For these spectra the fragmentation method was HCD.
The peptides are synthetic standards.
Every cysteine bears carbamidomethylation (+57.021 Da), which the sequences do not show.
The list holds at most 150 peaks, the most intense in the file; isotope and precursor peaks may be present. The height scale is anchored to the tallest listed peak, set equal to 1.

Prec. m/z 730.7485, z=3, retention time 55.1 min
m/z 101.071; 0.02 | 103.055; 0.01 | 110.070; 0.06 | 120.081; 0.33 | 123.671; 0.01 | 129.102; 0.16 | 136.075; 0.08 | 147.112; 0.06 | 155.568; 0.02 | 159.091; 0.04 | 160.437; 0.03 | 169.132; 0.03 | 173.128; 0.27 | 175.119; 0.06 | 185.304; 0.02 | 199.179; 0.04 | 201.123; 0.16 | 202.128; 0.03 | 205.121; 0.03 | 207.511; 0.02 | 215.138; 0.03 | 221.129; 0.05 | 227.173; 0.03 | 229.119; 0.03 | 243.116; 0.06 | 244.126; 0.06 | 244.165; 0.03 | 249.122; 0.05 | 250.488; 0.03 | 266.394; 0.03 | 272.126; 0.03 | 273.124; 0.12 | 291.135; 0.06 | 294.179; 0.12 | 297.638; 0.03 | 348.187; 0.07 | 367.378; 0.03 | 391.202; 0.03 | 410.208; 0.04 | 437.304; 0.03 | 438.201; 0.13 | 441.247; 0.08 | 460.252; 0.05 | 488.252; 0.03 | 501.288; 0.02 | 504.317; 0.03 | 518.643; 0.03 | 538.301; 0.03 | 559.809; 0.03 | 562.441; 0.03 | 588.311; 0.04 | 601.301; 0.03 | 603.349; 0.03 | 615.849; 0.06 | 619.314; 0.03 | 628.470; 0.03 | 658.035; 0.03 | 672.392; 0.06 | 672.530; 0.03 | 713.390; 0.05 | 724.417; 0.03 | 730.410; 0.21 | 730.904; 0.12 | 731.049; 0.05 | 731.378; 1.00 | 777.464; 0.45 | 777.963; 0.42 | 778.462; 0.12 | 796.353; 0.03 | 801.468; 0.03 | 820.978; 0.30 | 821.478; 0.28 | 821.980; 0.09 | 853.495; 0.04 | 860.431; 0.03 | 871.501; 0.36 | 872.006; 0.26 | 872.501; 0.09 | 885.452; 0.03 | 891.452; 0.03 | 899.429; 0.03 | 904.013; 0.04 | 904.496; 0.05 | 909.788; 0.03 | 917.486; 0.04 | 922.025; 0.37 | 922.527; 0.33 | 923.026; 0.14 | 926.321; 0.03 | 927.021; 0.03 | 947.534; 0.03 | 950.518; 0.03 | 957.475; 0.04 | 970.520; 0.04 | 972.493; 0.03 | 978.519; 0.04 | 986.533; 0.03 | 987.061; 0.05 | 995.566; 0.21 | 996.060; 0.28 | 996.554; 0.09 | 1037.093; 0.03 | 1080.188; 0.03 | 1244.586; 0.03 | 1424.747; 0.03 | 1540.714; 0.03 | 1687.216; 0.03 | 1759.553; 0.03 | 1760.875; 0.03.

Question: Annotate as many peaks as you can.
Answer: y1 +R at 175.119, y4 +PTS at 460.252, y10^2 at 615.849, y11^2 +L at 672.392, y13^2 +PL at 777.464, y14^2 +S at 820.978, y15^2 +T at 871.501, y16^2 +T at 922.025, y17^2 +F at 995.566, b2 +SL at 201.123, b3 +F at 348.187, b6-H2O at 619.314, a2 at 173.128, int LL-CO at 199.179, int FT-CO at 221.129, int LL at 227.173, int FT at 249.122, imm Q at 101.071, imm F at 120.081, imm Y at 136.075, b2 13C at 202.128, y13^2 13C at 777.963, y13^2 13C2 at 778.462, y14^2 13C at 821.478, y14^2 13C2 at 821.980, y15^2 13C at 872.006, y15^2 13C2 at 872.501, y16^2 13C at 922.527, y16^2 13C2 at 923.026, y17^2 13C at 996.060, y17^2 13C2 at 996.554

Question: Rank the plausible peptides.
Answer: SLFTTSPLLLQYIPRPTSR [confident]

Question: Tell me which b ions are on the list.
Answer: b2 and b3.

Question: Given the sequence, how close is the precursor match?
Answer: By calculation the m/z is 730.7476, which means an error of +1.3 ppm.

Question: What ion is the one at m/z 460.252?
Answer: The ion observed at m/z 460.252 is y4. It represents the last 4 residues (PTSR), charge 1+.

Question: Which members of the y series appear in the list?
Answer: y1, y4, y10, y11, y13, y14, y15, y16 and y17.